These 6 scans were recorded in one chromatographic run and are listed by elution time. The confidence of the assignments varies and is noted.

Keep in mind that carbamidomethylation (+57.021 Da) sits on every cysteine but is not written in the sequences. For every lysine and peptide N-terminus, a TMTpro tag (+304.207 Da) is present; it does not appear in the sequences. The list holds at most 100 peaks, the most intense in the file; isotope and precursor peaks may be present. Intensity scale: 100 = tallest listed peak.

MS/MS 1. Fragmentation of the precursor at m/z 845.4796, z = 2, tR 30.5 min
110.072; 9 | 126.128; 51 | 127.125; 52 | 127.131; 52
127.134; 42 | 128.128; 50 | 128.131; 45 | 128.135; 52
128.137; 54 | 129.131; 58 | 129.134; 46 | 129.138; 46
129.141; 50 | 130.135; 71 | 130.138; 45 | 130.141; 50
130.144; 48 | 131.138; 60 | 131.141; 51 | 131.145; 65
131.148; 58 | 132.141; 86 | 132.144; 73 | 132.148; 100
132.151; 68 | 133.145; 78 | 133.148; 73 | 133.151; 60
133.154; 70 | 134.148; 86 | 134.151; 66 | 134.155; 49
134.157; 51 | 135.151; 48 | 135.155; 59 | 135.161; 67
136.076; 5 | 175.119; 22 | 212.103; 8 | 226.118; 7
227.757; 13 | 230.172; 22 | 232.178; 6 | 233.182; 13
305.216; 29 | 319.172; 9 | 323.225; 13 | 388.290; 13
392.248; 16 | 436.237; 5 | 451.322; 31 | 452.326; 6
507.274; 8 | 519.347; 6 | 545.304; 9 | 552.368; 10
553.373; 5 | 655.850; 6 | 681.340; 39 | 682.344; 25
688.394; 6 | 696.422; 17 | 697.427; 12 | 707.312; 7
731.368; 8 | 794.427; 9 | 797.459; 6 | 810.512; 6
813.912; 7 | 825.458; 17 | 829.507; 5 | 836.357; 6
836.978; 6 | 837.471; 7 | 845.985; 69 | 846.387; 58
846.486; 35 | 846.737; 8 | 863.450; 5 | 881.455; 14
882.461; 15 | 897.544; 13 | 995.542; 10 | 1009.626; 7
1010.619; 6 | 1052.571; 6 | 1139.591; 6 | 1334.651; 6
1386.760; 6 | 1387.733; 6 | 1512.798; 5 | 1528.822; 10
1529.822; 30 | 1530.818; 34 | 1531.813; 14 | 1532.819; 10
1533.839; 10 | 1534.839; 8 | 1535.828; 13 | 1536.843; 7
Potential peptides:
1. SSSDISLGSTK (prob. 0.99)
Calculated monoisotopic mass: 1688.9442 Da | Backbone bonds with an ion: 7 of 10 | Neutral mass: 1688.945 Da
Peaks accounted for:
m/z 126.128: reporter
m/z 127.125: reporter
m/z 127.131: reporter
m/z 127.134: reporter
m/z 128.128: reporter
m/z 128.131: reporter
m/z 128.135: reporter
m/z 128.137: reporter
m/z 129.131: reporter
m/z 129.134: reporter
m/z 129.138: reporter
m/z 129.141: reporter
m/z 130.135: reporter
m/z 130.138: reporter
m/z 130.141: reporter
m/z 130.144: reporter
m/z 131.138: reporter
m/z 131.141: reporter
m/z 131.145: reporter
m/z 131.148: reporter
m/z 132.141: reporter
m/z 132.144: reporter
m/z 132.148: reporter
m/z 132.151: reporter
m/z 133.145: reporter
m/z 133.148: reporter
m/z 133.151: reporter
m/z 133.154: reporter
m/z 134.148: reporter
m/z 134.151: reporter
m/z 134.155: reporter
m/z 134.157: reporter
m/z 135.151: reporter
m/z 135.155: reporter
m/z 135.161: reporter
m/z 305.216: whole tag
m/z 392.248: b1+
m/z 451.322: y1+
m/z 452.326: y1+ iso1
m/z 552.368: y2+
m/z 553.373: y2+ iso1
m/z 681.340: b4+
m/z 682.344: b4+ iso1
m/z 696.422: y4+
m/z 697.427: y4+ iso1
m/z 794.427: b5+
m/z 836.978: parent-NH3++
m/z 863.450: b6-H2O+
m/z 881.455: b6+
m/z 882.461: b6+ iso1
m/z 1009.626: y7+

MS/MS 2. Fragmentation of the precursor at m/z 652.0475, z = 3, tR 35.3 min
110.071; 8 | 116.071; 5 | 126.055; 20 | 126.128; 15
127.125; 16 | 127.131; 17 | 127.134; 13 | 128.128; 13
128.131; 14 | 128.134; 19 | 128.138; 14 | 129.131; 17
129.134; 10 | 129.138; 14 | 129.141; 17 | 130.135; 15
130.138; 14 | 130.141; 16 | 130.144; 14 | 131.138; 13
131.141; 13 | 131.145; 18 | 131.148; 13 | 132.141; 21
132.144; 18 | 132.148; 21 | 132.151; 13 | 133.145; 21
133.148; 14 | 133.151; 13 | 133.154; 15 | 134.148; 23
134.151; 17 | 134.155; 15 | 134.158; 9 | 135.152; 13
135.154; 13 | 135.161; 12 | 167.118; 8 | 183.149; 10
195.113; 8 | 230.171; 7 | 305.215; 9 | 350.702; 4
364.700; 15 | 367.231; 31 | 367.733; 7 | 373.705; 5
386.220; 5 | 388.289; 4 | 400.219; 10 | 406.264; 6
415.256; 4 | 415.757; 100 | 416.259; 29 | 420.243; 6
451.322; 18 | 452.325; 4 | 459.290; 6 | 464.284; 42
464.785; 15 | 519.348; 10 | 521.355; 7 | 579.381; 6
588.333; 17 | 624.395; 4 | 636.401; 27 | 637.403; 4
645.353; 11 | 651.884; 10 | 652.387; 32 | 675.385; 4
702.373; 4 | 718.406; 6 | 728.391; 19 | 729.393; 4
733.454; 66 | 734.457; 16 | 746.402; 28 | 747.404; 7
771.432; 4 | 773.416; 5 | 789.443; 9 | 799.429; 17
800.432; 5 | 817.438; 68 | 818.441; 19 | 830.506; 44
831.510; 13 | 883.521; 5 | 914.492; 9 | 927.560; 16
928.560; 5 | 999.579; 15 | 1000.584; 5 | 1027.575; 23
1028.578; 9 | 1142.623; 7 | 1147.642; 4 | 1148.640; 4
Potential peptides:
1. PGEGTAPLPPPGQK (prob. 0.99)
Calculated monoisotopic mass: 1953.1181 Da | Backbone bonds with an ion: 12 of 13 | Neutral mass: 1953.121 Da
Peaks accounted for:
m/z 126.128: reporter
m/z 127.125: reporter
m/z 127.131: reporter
m/z 127.134: reporter
m/z 128.128: reporter
m/z 128.131: reporter
m/z 128.134: reporter
m/z 128.138: reporter
m/z 129.131: reporter
m/z 129.134: reporter
m/z 129.138: reporter
m/z 129.141: reporter
m/z 130.135: reporter
m/z 130.138: reporter
m/z 130.141: reporter
m/z 130.144: reporter
m/z 131.138: reporter
m/z 131.141: reporter
m/z 131.145: reporter
m/z 131.148: reporter
m/z 132.141: reporter
m/z 132.144: reporter
m/z 132.148: reporter
m/z 132.151: reporter
m/z 133.145: reporter
m/z 133.148: reporter
m/z 133.151: reporter
m/z 133.154: reporter
m/z 134.148: reporter
m/z 134.151: reporter
m/z 134.155: reporter
m/z 134.158: reporter
m/z 135.152: reporter
m/z 135.154: reporter
m/z 135.161: reporter
m/z 167.118: internal PP-CO
m/z 195.113: internal PP
m/z 305.215: whole tag
m/z 367.231: y4++
m/z 367.733: y4++ iso1
m/z 415.757: y5++
m/z 416.259: y5++ iso1
m/z 451.322: y1+
m/z 452.325: y1+ iso1
m/z 459.290: b2+
m/z 464.284: y6++
m/z 464.785: y6++ iso1
m/z 579.381: y2+
m/z 588.333: b3+
m/z 636.401: y3+
m/z 637.403: y3+ iso1
m/z 645.353: b4+
m/z 718.406: a5+
m/z 728.391: b5-H2O+
m/z 729.393: b5-H2O+ iso1
m/z 733.454: y4+
m/z 734.457: y4+ iso1
m/z 746.402: b5+
m/z 747.404: b5+ iso1
m/z 789.443: a6+
m/z 799.429: b6-H2O+
m/z 800.432: b6-H2O+ iso1
m/z 817.438: b6+
m/z 818.441: b6+ iso1
m/z 830.506: y5+
m/z 831.510: y5+ iso1
m/z 914.492: b7+
m/z 927.560: y6+
m/z 928.560: y6+ iso1
m/z 999.579: a8+
m/z 1000.584: a8+ iso1
m/z 1027.575: b8+
m/z 1028.578: b8+ iso1

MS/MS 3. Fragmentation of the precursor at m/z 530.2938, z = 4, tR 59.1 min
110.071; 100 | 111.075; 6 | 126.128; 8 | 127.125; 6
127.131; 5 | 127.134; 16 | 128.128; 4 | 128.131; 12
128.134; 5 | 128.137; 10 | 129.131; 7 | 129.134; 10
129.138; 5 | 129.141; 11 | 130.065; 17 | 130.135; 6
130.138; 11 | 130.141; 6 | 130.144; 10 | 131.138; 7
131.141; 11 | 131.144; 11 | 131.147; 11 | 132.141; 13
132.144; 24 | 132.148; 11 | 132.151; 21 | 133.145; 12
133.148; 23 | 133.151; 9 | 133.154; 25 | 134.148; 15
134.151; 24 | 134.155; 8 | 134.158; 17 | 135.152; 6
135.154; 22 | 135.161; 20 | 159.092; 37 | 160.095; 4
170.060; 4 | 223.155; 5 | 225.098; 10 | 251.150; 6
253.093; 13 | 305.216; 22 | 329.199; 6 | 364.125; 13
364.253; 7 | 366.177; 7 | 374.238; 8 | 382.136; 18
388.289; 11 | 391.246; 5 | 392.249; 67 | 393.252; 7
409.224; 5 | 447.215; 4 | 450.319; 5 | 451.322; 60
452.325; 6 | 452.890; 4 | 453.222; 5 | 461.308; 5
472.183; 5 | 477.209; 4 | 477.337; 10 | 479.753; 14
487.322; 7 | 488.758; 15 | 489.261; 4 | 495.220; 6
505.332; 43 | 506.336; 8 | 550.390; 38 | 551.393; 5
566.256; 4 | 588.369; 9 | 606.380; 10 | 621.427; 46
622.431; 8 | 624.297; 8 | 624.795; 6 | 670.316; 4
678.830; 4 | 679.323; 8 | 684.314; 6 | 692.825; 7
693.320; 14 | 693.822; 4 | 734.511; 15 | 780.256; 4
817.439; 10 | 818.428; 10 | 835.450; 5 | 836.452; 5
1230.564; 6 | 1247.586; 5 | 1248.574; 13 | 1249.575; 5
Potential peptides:
1. SLTND[Dehydrated]WEDHLAVK (prob. 0.55)
2. SLTNDWE[Dehydrated]DHLAVK (prob. 0.25)
Neutral mass: 2117.146 Da
Peaks accounted for (first sequence):
m/z 110.071: imm. H
m/z 111.075: imm. H iso1
m/z 126.128: reporter
m/z 127.125: reporter
m/z 127.131: reporter
m/z 127.134: reporter
m/z 128.128: reporter
m/z 128.131: reporter
m/z 128.134: reporter
m/z 128.137: reporter
m/z 129.131: reporter
m/z 129.134: reporter
m/z 129.138: reporter
m/z 129.141: reporter
m/z 130.135: reporter
m/z 130.138: reporter
m/z 130.141: reporter
m/z 130.144: reporter
m/z 131.138: reporter
m/z 131.141: reporter
m/z 131.144: reporter
m/z 131.147: reporter
m/z 132.141: reporter
m/z 132.144: reporter
m/z 132.148: reporter
m/z 132.151: reporter
m/z 133.145: reporter
m/z 133.148: reporter
m/z 133.151: reporter
m/z 133.154: reporter
m/z 134.148: reporter
m/z 134.151: reporter
m/z 134.155: reporter
m/z 134.158: reporter
m/z 135.152: reporter
m/z 135.154: reporter
m/z 135.161: reporter
m/z 159.092: imm. W
m/z 160.095: imm. W iso1
m/z 223.155: internal HL-CO
m/z 225.098: internal DH-CO
m/z 251.150: internal HL
m/z 253.093: internal DH
m/z 305.216: whole tag
m/z 364.125: internal EDH-H2O
m/z 364.253: a1+
m/z 366.177: internal DHL
m/z 382.136: internal EDH
m/z 392.249: b1+
m/z 393.252: b1+ iso1
m/z 451.322: y1+
m/z 452.325: y1+ iso1
m/z 477.337: a2+
m/z 487.322: b2-H2O+
m/z 495.220: internal EDHL
m/z 505.332: b2+
m/z 506.336: b2+ iso1
m/z 550.390: y2+
m/z 551.393: y2+ iso1
m/z 588.369: b3-H2O+
m/z 606.380: b3+
m/z 621.427: y3+
m/z 622.431: y3+ iso1
m/z 684.314: b9-NH3++
m/z 692.825: b9++
m/z 734.511: y4+
m/z 817.439: b5+
m/z 1230.564: b8-NH3+
m/z 1247.586: b8+

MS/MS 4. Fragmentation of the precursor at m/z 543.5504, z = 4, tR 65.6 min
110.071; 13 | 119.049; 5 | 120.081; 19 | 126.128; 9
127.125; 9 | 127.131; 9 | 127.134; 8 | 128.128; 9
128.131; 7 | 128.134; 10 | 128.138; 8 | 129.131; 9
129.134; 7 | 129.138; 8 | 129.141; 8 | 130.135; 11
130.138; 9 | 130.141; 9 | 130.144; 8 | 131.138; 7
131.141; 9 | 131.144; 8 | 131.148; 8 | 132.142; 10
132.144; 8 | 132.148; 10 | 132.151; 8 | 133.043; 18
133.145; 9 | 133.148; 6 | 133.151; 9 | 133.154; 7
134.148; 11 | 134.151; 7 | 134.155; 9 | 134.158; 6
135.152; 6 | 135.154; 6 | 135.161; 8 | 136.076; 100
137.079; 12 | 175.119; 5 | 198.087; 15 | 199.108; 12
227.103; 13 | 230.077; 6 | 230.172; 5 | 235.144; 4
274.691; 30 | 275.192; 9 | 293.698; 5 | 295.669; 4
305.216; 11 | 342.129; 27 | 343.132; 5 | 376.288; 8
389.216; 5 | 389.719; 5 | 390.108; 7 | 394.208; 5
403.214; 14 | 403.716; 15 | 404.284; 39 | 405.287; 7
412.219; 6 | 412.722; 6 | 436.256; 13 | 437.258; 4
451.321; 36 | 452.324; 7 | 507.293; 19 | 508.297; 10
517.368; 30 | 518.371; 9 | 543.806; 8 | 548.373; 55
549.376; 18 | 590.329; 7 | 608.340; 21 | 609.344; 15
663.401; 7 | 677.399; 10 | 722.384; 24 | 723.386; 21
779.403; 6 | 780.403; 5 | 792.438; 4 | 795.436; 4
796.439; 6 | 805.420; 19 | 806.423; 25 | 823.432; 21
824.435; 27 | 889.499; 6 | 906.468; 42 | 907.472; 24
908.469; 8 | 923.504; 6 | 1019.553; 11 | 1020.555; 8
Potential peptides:
1. VLCGGDIYVPEDPK at M+1 (prob. 0.99)
Calculated monoisotopic mass: 2169.1637 Da | Backbone bonds with an ion: 10 of 13 | Neutral mass: 2170.172 Da (M+1 peak)
Peaks accounted for:
m/z 126.128: reporter
m/z 127.125: reporter
m/z 127.131: reporter
m/z 127.134: reporter
m/z 128.128: reporter
m/z 128.131: reporter
m/z 128.134: reporter
m/z 128.138: reporter
m/z 129.131: reporter
m/z 129.134: reporter
m/z 129.138: reporter
m/z 129.141: reporter
m/z 130.135: reporter
m/z 130.138: reporter
m/z 130.141: reporter
m/z 130.144: reporter
m/z 131.138: reporter
m/z 131.141: reporter
m/z 131.144: reporter
m/z 131.148: reporter
m/z 132.142: reporter
m/z 132.144: reporter
m/z 132.148: reporter
m/z 132.151: reporter
m/z 133.043: imm. C(cam)
m/z 133.145: reporter
m/z 133.148: reporter
m/z 133.151: reporter
m/z 133.154: reporter
m/z 134.148: reporter
m/z 134.151: reporter
m/z 134.155: reporter
m/z 134.158: reporter
m/z 135.152: reporter
m/z 135.154: reporter
m/z 135.161: reporter
m/z 136.076: imm. Y
m/z 137.079: imm. Y iso1
m/z 199.108: internal PE-CO
m/z 227.103: internal PE
m/z 230.077: internal GGD
m/z 274.691: y2++
m/z 275.192: y2++ iso1
m/z 305.216: whole tag
m/z 342.129: internal PED
m/z 343.132: internal PED iso1
m/z 376.288: a1+
m/z 390.108: internal CGGD
m/z 404.284: b1+
m/z 405.287: b1+ iso1
m/z 451.321: y1+
m/z 452.324: y1+ iso1
m/z 517.368: b2+
m/z 518.371: b2+ iso1
m/z 548.373: y2+
m/z 549.376: y2+ iso1
m/z 663.401: y3+
m/z 677.399: b3+
m/z 792.438: y4+
m/z 889.499: y5+
m/z 906.468: b6+
m/z 907.472: b6+ iso1
m/z 908.469: b6+ iso2
m/z 1019.553: b7+
m/z 1020.555: b7+ iso1

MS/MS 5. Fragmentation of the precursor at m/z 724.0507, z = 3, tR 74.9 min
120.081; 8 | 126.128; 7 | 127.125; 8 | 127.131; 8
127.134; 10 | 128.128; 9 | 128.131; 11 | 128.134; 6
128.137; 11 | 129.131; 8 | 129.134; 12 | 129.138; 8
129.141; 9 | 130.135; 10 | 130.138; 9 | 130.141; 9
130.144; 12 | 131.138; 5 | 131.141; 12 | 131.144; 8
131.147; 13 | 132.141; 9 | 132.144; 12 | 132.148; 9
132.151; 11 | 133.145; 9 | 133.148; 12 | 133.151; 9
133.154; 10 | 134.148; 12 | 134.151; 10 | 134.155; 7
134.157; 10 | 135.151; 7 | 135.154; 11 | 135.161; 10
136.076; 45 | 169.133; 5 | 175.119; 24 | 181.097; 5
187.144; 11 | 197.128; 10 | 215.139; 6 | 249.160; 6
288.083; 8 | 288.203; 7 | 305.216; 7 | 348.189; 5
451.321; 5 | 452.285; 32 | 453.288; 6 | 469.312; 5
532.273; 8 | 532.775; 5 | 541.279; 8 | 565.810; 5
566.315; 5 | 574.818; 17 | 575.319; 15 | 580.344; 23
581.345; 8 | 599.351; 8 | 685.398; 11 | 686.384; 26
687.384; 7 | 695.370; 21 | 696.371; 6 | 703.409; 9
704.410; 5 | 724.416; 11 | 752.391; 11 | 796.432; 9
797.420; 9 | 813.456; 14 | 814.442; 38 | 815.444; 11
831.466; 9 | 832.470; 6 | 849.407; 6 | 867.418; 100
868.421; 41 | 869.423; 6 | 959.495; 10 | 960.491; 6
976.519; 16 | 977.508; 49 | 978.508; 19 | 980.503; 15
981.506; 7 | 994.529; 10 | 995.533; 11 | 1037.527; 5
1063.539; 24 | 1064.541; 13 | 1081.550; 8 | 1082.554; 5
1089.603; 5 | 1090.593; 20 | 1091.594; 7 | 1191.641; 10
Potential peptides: unidentified
Neutral mass: 2169.130 Da

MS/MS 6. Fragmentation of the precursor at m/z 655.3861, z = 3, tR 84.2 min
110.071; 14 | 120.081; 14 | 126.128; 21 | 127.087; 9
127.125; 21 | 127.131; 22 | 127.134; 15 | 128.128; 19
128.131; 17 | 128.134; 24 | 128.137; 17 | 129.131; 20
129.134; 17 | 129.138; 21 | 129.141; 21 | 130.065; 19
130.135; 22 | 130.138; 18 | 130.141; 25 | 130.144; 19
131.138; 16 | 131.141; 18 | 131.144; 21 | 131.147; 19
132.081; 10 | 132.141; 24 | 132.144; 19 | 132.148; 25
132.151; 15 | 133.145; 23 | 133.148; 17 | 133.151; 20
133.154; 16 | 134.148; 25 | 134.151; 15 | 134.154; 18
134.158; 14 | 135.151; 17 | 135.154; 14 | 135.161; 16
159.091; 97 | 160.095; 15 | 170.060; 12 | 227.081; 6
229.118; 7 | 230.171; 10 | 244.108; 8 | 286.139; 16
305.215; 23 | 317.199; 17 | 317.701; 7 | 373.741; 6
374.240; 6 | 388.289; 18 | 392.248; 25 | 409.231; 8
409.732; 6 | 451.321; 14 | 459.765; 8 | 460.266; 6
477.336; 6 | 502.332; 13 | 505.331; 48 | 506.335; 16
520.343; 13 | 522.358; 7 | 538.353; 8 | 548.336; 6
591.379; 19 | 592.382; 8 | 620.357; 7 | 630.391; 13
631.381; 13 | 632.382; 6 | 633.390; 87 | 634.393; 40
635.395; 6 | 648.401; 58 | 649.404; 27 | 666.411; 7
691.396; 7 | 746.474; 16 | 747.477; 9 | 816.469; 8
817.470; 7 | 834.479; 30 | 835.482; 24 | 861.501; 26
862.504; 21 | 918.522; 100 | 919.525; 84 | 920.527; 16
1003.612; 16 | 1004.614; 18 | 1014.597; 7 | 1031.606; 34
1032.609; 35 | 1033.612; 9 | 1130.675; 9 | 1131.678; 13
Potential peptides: not identified
Neutral mass: 1963.136 Da

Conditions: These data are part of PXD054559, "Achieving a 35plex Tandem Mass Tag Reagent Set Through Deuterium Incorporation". The sample is from Homo sapiens. The sample: material: cells. Digestion: trypsin. Which fragmentation method? HCD.